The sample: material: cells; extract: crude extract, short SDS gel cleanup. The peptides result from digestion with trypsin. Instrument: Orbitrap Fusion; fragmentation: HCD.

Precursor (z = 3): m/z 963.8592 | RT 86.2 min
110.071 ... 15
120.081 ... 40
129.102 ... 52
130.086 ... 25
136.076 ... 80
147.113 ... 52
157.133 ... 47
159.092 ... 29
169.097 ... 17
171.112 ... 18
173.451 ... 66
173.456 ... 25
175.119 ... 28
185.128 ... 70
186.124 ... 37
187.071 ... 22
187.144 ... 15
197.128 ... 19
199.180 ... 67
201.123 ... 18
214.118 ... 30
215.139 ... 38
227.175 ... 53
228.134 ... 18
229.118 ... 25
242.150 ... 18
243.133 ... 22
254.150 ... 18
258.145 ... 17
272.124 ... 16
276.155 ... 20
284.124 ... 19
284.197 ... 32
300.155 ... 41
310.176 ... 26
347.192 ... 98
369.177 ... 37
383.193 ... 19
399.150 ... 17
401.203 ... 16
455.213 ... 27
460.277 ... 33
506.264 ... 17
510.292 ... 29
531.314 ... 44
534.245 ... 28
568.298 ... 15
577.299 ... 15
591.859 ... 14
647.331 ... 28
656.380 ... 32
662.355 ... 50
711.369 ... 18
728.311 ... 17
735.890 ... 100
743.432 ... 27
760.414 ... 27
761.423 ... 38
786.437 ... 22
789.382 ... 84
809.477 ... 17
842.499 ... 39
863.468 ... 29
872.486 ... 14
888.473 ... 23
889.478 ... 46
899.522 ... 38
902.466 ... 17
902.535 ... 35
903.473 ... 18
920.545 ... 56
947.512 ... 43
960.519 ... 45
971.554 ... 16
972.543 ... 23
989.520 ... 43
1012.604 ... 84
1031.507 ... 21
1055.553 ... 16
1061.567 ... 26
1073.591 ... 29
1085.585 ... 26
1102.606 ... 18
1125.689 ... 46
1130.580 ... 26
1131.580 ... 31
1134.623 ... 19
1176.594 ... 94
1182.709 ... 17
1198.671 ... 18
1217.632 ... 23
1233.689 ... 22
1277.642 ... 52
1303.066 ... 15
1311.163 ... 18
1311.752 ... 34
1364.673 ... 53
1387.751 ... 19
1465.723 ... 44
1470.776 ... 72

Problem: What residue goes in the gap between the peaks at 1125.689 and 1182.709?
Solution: A gap of 57.020 fits glycine (G), residue mass 57.021.

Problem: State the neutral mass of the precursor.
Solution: M = (m/z − 1.00728) × 3 = 2888.556 Da.

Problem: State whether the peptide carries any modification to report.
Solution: Modified: yes (deamidation on N18).

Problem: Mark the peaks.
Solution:
y1 +K	147.113
y2 +E	276.155
y3 +A	347.192
y4 +I	460.277
y5 +A	531.314
y6 +M	662.355
y7 +V	761.423
y8 +Q	889.478
y9 +A	960.519
y10 +T	1061.567
y11 +N(deam)	1176.594
y12 +T	1277.642
y13 +S	1364.673
y14 +T	1465.723
b2 +LI	227.175
b7	743.432
b8 +V	842.499
b9 +G	899.522
b10 +I	1012.604
b11 +I	1125.689
b12 +G	1182.709
b12^2+	591.859
b13 +E	1311.752
b13^2+	656.380
y1-H2O	129.102
y1-NH3	130.086
y2-H2O	258.145
a2	199.180
int(GII)	284.197
int(IGE)	300.155
int(GELT)	401.203

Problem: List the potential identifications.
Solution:
- LISSDKVVGIIGELTSTN(deam)TAQVMAIAEK: very strong